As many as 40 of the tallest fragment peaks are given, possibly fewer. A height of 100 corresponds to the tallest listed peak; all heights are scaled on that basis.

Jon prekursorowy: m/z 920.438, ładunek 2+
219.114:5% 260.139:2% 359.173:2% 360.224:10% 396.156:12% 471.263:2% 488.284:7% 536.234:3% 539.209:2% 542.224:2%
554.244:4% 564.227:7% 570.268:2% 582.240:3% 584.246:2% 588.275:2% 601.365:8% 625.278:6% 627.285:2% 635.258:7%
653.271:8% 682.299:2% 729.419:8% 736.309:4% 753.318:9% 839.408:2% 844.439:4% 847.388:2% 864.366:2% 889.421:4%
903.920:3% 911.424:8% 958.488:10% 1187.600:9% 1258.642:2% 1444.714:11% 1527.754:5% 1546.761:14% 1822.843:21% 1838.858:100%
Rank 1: YMTWATQNDQLQNVK (99%)
PTMs: none | Theoretical neutral mass: 1838.8621 Da | Backbone bonds with an ion: 9 of 14 | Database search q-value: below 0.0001 | Protein: Tetratricopeptide TPR_2 repeat protein (Amuc_1240, B2URI0) | Residues: 623-637 | Neutral mass: 1838.861 Da | Residues the ladder does not order: Y1-T3, T6-Q7, N13-K15
Fragment ions: b3 = 396.156, y12 = 1444.714, y8 = 958.488, y3 = 360.224, y10 = 1187.600, y6 = 729.419, precursor-H2O 2+ = 911.424, y5 = 601.365, b5 = 653.271, b5-H2O = 635.258, y4 = 488.284, b4-H2O = 564.227, a5 = 625.278, y13-H2O = 1527.754, b6-H2O = 736.309, a4 = 554.244, y7 = 844.439, b4 = 582.240, int(TWA) = 359.173, y11 = 1258.642, b7-H2O = 864.366, y4-NH3 = 471.263

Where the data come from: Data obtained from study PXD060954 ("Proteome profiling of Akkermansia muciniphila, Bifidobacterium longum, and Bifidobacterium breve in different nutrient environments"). The origin of the sample is Akkermansia muciniphila ATCC BAA-835. Conditions of this sample: strain: ATCC BAA-835; treatment: monoculture; medium: BHI base medium; material: cell pellet; time: 24 h. Cleavage enzyme: trypsin. Source instrument: timsTOF Pro.